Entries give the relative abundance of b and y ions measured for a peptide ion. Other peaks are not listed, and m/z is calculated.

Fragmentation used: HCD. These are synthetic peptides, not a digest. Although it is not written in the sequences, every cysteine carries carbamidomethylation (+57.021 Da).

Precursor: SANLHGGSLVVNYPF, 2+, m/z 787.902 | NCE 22
mz 263.139 intens 100 = y2
mz 426.202 intens 14 = y3
mz 468.749 intens 2 = b10^2
mz 518.283 intens 3 = b11^2
mz 540.245 intens 3 = y4
mz 575.304 intens 12 = b12^2
mz 639.314 intens 3 = y5
mz 656.836 intens 19 = b13^2
mz 705.362 intens 3 = b14^2
mz 837.421 intens 2 = b9
mz 936.490 intens 11 = b10
mz 1035.558 intens 10 = b11
mz 1149.601 intens 12 = b12
mz 1312.664 intens 37 = b13

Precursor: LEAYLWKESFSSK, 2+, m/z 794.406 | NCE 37
mz 147.113 intens 13 = y1
mz 234.145 intens 21 = y2
mz 243.134 intens 100 = b2
mz 314.171 intens 73 = b3
mz 321.177 intens 19 = y3
mz 468.245 intens 11 = y4
mz 477.234 intens 12 = b4
mz 499.751 intens 5 = y8^2
mz 555.277 intens 31 = y5
mz 556.293 intens 8 = y9^2
mz 590.318 intens 3 = b5
mz 637.824 intens 5 = y10^2
mz 673.343 intens 3 = y11^2
mz 684.320 intens 37 = y6
mz 776.398 intens 4 = b6
mz 812.415 intens 42 = y7
mz 998.494 intens 47 = y8
mz 1033.535 intens 2 = b8
mz 1111.578 intens 22 = y9
mz 1274.642 intens 6 = y10
mz 1345.679 intens 6 = y11

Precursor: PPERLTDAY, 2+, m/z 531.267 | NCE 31
mz 182.081 intens 31 = y1
mz 195.113 intens 3 = b2
mz 253.118 intens 8 = y2
mz 347.698 intens 4 = b6^2
mz 405.211 intens 56 = b7^2
mz 440.730 intens 24 = b8^2
mz 480.257 intens 2 = b4
mz 482.740 intens 49 = y8^2
mz 593.341 intens 3 = b5
mz 694.388 intens 2 = b6
mz 738.378 intens 3 = y6
mz 809.415 intens 12 = b7
mz 867.421 intens 8 = y7
mz 880.452 intens 14 = b8
mz 964.473 intens 100 = y8

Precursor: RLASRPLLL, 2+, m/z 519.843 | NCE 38
mz 132.102 intens 20 = y1
mz 245.186 intens 34 = y2
mz 270.192 intens 8 = b2
mz 292.685 intens 36 = b5^2
mz 341.230 intens 24 = b3
mz 397.753 intens 28 = b7^2
mz 428.262 intens 28 = b4
mz 454.295 intens 22 = b8^2
mz 584.363 intens 14 = b5
mz 611.424 intens 6 = y5
mz 698.456 intens 18 = y6
mz 769.493 intens 100 = y7
mz 882.577 intens 84 = y8